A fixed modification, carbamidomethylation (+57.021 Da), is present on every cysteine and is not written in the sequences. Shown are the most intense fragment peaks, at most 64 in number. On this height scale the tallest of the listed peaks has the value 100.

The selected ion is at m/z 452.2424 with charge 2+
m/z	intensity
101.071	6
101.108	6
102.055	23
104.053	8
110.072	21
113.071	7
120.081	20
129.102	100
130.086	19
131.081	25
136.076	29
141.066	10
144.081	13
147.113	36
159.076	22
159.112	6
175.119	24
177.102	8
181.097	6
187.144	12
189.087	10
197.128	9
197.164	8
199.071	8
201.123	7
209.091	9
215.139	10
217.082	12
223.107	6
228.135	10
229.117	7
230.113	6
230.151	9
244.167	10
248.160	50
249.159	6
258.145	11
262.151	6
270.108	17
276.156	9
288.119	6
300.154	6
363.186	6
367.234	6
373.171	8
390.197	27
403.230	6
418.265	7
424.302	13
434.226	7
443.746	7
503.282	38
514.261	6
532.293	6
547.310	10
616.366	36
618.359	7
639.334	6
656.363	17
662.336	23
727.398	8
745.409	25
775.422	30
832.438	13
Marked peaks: y1 = 147.11, y2 = 276.16, y3 = 390.20, y4 = 503.28, y5 = 616.37, y6 = 745.41, y7 = 832.44, b2 = 159.08, b3 = 288.12, y1-H2O = 129.10, y1-NH3 = 130.09, y2-H2O = 258.15, y3-NH3 = 373.17, y6-H2O = 727.40, b2-H2O = 141.07, b3-H2O = 270.11, a2 = 131.08, immonium K = 101.11, immonium E = 102.06
Best candidate: ASEILNEK (99%)
Mods: none | Formula: C38H66N10O15 | Calculated mass: 902.4709 Da | Mass error: -0.7 ppm | Bonds covered: 7 of 7 | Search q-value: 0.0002 | Source protein: Nebulin (Neb, A0A571BF58) | Protein positions: 970-977 | Protein's organism: Mus musculus | Precursor neutral mass: 902.470 Da | Order taken from the database: none
Probable co-eluting peptide: KLDLADTK [z=2] - y2 = 248.16, y3 = 363.19, y4 = 434.23, y5 = 547.31, b6 = 656.36, y6 = 662.34, y7 = 775.42

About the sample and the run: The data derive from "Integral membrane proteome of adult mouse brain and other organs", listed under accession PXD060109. The sample under study is from Mus musculus. Sample details: genotype: wild type; material: skeletal muscle; extract: integral membrane fraction (carbonate-extracted); time: adult. Cleaved with trypsin.